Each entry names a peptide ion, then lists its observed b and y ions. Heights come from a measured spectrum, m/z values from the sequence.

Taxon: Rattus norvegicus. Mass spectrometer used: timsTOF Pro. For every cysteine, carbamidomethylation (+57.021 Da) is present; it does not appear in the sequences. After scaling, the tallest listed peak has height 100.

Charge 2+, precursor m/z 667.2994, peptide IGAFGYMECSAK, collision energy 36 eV
242.150 / 28 [b3]
305.182 / 6 [y3]
389.218 / 4 [b4]
446.240 / 1 [b5]
465.213 / 11 [y4]
594.255 / 24 [y5]
609.303 / 11 [b6]
725.296 / 47 [y6]
740.344 / 3 [b7]
869.386 / 12 [b8]
888.359 / 27 [y7]
945.380 / 100 [y8]
1029.417 / 6 [b9]
1092.449 / 31 [y9]
1163.486 / 7 [y10]
1187.486 / 2 [b11]
1220.507 / 25 [y11]

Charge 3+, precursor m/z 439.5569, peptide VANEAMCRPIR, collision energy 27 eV
385.256 / 22 [y3]
416.718 / 44 [y6²⁺]
452.236 / 71 [y7²⁺]
516.758 / 62 [y8²⁺]
573.779 / 100 [y9²⁺]
609.298 / 83 [y10²⁺]
701.388 / 4 [y5]

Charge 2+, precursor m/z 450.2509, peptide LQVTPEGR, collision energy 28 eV
232.140 / 28 [y2]
242.150 / 30 [b2]
341.218 / 27 [b3]
361.183 / 50 [y3]
442.266 / 38 [b4]
458.236 / 32 [y4]
559.283 / 71 [y5]
658.352 / 100 [y6]
725.383 / 14 [b7]
786.410 / 27 [y7]

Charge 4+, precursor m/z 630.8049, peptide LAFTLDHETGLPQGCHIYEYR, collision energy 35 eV
338.182 / 32 [y2]
440.719 / 55 [y6²⁺]
467.225 / 42 [y3]
549.245 / 43 [y8²⁺]
630.288 / 49 [y4]
661.356 / 25 [b6]
661.801 / 100 [y10²⁺]
718.343 / 44 [y11²⁺]
743.372 / 42 [y5]
746.854 / 34 [y12²⁺]
797.378 / 29 [y13²⁺]
880.431 / 13 [y6]
987.942 / 69 [y16²⁺]
1027.494 / 13 [b18²⁺]
1085.526 / 7 [b10]
1097.483 / 25 [y8]
1225.542 / 13 [y9]
1322.595 / 38 [y10]

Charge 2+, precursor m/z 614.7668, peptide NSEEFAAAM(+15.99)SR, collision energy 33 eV
551.261 / 87 [y5]
607.236 / 56 [b5]
622.298 / 48 [y6]
678.273 / 11 [b6]
769.366 / 100 [y7]
898.409 / 57 [y8]
1027.451 / 62 [y9]

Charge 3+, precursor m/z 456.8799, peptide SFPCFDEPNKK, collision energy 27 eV
389.251 / 46 [y3]
486.303 / 40 [y4]
519.240 / 33 [y8²⁺]
567.766 / 74 [y9²⁺]
615.346 / 100 [y5]
730.373 / 33 [y6]
877.441 / 54 [y7]
1037.472 / 14 [y8]

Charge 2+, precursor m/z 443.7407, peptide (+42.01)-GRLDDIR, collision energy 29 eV
288.203 / 100 [y2]
403.230 / 33 [y3]
484.251 / 23 [b4]
518.257 / 29 [y4]
599.278 / 55 [b5]
631.341 / 27 [y5]
712.362 / 16 [b6]
787.442 / 29 [y6]

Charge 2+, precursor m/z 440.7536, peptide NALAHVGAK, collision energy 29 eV
374.240 / 100 [y4]
507.267 / 70 [b5]
511.299 / 43 [y5]
582.336 / 45 [y6]
606.336 / 60 [b6]
695.420 / 72 [y7]
766.457 / 58 [y8]

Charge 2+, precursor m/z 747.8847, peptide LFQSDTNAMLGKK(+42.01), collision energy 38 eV
261.160 / 85 [b2]
317.218 / 75 [y2]
374.240 / 54 [y3]
389.218 / 30 [b3]
476.250 / 63 [b4]
487.324 / 100 [y4]
618.364 / 81 [y5]
689.401 / 53 [y6]
692.325 / 57 [b6]
803.444 / 54 [y7]
877.405 / 55 [b8]
904.492 / 48 [y8]
1019.519 / 41 [y9]
1106.551 / 68 [y10]
1234.610 / 34 [y11]
1381.678 / 37 [y12]

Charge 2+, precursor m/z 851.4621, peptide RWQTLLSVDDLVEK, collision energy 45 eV
276.155 / 94 [y2]
375.224 / 86 [y3]
488.308 / 45 [y4]
572.294 / 100 [b4]
603.335 / 65 [y5]
685.378 / 35 [b5]
718.362 / 43 [y6]
798.462 / 92 [b6]
885.494 / 77 [b7]
904.462 / 71 [y8]
1099.589 / 51 [b9]
1214.616 / 29 [b10]
1327.700 / 86 [b11]
1426.769 / 63 [b12]

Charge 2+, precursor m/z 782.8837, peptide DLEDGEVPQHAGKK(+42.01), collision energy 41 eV
229.118 / 14 [b2]
358.161 / 23 [b3]
374.240 / 18 [y3]
445.277 / 39 [y4]
473.188 / 30 [b4]
530.209 / 39 [b5]
582.336 / 37 [y5]
659.252 / 30 [b6]
710.394 / 19 [y6]
758.320 / 11 [b7]
807.447 / 100 [y7]
855.373 / 11 [b8]
906.516 / 31 [y8]
983.432 / 17 [b9]
1035.558 / 6 [y9]
1092.580 / 15 [y10]
1120.491 / 9 [b10]
1207.607 / 7 [y11]

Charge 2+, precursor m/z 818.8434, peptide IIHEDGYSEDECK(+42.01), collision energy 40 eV
349.154 / 89 [y2]
364.234 / 39 [b3]
478.197 / 36 [y3]
493.277 / 64 [b4]
593.224 / 100 [y4]
608.304 / 46 [b5]
665.325 / 53 [b6]
722.266 / 30 [y5]
809.298 / 26 [y6]
828.389 / 47 [b7]
915.421 / 51 [b8]
1029.383 / 44 [y8]
1044.463 / 42 [b9]
1159.490 / 7 [b10]
1273.453 / 18 [y10]
1288.533 / 46 [b11]
1448.563 / 37 [b12]